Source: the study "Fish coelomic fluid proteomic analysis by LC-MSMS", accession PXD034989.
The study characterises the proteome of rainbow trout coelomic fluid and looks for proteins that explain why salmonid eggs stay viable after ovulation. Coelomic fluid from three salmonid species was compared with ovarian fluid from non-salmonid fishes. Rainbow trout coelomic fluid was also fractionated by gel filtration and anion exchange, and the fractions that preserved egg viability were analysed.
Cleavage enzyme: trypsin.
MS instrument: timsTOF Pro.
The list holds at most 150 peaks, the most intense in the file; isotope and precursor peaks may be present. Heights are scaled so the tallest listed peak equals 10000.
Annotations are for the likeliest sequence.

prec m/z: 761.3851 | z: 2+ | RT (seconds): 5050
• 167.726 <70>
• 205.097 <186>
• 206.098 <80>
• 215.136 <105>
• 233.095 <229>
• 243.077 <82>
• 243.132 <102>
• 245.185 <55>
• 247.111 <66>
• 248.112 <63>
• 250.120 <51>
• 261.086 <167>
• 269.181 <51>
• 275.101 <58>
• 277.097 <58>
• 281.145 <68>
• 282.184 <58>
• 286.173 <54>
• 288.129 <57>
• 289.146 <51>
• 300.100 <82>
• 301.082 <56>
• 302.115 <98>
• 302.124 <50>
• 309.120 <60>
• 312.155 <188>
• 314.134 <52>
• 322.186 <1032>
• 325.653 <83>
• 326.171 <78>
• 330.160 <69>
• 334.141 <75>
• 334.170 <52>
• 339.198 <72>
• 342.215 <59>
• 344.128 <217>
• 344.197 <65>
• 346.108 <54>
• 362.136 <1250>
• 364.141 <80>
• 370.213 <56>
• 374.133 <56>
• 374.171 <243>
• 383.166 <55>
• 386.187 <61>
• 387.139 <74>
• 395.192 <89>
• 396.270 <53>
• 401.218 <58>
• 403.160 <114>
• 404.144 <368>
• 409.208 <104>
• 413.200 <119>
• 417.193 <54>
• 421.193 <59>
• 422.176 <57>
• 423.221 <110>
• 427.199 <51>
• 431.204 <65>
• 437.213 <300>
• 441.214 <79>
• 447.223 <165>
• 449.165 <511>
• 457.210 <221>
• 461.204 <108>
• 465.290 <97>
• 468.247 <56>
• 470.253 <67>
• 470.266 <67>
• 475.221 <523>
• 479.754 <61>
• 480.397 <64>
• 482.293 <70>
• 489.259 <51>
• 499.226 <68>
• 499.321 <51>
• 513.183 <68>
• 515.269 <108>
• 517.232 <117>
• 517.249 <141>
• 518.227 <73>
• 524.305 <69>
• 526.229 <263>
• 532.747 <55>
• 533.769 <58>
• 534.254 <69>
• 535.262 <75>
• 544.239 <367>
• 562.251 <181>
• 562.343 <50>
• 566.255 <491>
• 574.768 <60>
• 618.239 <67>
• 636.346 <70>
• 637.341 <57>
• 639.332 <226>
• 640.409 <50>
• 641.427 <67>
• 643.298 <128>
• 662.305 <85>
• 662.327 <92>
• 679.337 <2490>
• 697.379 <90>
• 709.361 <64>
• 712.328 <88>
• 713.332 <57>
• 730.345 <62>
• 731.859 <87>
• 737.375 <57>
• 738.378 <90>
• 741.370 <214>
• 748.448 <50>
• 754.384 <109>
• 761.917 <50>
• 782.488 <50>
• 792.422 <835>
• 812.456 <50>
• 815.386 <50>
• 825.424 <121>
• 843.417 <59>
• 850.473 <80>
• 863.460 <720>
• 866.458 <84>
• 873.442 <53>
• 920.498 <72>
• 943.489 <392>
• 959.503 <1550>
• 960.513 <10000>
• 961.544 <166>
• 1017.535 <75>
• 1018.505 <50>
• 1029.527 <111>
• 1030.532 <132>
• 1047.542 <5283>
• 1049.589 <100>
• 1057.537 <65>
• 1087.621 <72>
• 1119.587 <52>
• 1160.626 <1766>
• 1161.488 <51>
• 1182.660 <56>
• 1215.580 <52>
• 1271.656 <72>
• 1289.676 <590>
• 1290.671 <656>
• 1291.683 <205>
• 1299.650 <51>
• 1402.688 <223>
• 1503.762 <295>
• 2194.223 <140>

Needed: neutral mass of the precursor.
The calculation (m/z − 1.00728) × 2 returns 1520.756 Da.

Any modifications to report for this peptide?
No, there is none to report.

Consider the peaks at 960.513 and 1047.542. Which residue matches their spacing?
A residue mass of 87.032, that of serine (S), matches the observed gap of 87.029.

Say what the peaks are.
322.186 y2 | 437.213 y3 | 566.255 y4 | 679.337 y5 | 792.422 y6 | 863.460 y7 | 960.513 y8 | 1047.542 y9 | 1160.626 y10 | 1289.676 y11 | 233.095 b2 | 362.136 b3 | 475.221 b4 | 562.251 b5 | 730.345 b7 | 843.417 b8 | 943.489 y8-NH3 | 1029.527 y9-H2O | 515.269 y9-H2O²⁺ | 1271.656 y11-H2O | 1402.688 y12-H2O | 344.128 b3-H2O | 457.210 b4-H2O | 544.239 b5-H2O | 712.328 b7-H2O | 205.097 a2 | 334.141 a3 | 447.223 a4 | 534.254 a5 | 215.136 internal-EL-CO | 243.132 internal-EL | 374.171 internal-MEL | 461.204 internal-MELS | 524.305 internal-PAILE | 639.332 internal-PAILED | 713.332 b7-H2O M+1 | 1030.532 y9-H2O M+1 | 1290.671 y11 M+1 | 1291.683 y11 M+2

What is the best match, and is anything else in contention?
TMELSPAILEDFR (99%)

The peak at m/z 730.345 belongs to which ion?
It is b7 at m/z 730.345: the first 7 residues (TMELSPA), charge 1+.

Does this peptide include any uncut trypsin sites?
Missed sites: 0.